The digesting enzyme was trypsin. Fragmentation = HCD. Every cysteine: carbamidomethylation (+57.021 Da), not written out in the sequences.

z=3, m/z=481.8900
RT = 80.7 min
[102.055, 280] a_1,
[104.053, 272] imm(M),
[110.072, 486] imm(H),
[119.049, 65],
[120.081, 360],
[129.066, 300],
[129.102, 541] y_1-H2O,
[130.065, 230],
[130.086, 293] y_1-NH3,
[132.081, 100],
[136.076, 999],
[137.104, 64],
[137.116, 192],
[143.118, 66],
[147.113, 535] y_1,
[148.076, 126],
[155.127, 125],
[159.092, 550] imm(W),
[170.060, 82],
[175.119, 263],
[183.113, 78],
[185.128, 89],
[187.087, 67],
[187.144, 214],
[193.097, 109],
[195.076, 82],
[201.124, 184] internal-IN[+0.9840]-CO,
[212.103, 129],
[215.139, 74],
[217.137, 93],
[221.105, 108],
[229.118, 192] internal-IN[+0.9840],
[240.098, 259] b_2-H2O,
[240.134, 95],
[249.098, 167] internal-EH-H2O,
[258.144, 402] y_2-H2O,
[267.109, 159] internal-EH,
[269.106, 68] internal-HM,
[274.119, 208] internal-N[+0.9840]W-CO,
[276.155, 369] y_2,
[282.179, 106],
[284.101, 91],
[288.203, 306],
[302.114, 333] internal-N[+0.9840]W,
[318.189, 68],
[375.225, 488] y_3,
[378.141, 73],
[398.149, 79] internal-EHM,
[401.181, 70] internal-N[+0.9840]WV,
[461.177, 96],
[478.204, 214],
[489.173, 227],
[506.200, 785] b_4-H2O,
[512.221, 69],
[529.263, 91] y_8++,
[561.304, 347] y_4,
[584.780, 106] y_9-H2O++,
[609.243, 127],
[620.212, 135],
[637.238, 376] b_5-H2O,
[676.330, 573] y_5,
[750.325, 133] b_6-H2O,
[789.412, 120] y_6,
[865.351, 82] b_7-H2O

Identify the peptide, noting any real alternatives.
EQEHMIN[+0.9840]WVEK
Estimated probability: 0.99

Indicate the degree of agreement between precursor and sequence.
Theoretical m/z = 481.8906, thus error = -1.3 ppm.

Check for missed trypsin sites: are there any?
Zero.

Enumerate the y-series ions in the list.
y1, y2, y3, y4, y5, y6 and y8.

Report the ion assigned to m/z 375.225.
Ion: y_3. m/z: 375.225. Corresponds to the last 3 residues (VEK), charge 1+.